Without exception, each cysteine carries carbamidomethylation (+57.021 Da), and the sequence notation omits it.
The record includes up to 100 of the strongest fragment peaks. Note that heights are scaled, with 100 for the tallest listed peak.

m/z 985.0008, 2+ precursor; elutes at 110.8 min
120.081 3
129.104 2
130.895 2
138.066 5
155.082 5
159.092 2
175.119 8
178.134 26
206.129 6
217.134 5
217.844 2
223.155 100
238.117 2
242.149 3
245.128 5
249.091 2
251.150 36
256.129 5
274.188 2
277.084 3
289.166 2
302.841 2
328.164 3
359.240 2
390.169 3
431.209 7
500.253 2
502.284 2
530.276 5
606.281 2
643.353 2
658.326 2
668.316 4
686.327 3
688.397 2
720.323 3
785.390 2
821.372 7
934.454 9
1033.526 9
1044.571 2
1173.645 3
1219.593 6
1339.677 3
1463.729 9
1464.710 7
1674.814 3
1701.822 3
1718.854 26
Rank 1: HIPGTPFWVITNSNTER
Chance of being right: 99%
Modified residues: none
Precursor mass error: +0.9 ppm
Cleavages seen: 9 of 16
Protein: Negative modulator of initiation of replication (seqA, B4ESN7)
Protein's organism: Proteus mirabilis
Precursor neutral mass: 1967.987 Da
Order taken from the database: H1-I2, P3-T5, P6-F7, S13-E16
Fragment ions:
175.12: y1
606.28: y5
720.32: y6
821.37: y7
934.45: y8
1033.53: y9
1219.59: y10
1463.73: y12
1718.85: y15
251.15: b2
1701.82: y15-NH3
223.16: a2
155.08: PG internal
217.13: PF-CO internal
238.12: PGT-H2O internal
245.13: PF internal
256.13: PGT internal
431.21: PFW internal
500.25: PGTPF internal
530.28: PFWV internal
686.33: PGTPFW internal
120.08: Imm-F
159.09: Imm-W

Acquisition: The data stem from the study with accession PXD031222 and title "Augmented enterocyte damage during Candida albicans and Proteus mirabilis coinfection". Species listed for the study: Candida albicans and Proteus mirabilis HI4320. Experimental condition: strain: HI4320; medium: KBM cell culture medium; treatment: none (unconditioned medium); time: 5 h. The digestion used trypsin. Measurements were performed with Q Exactive HF as the instrument.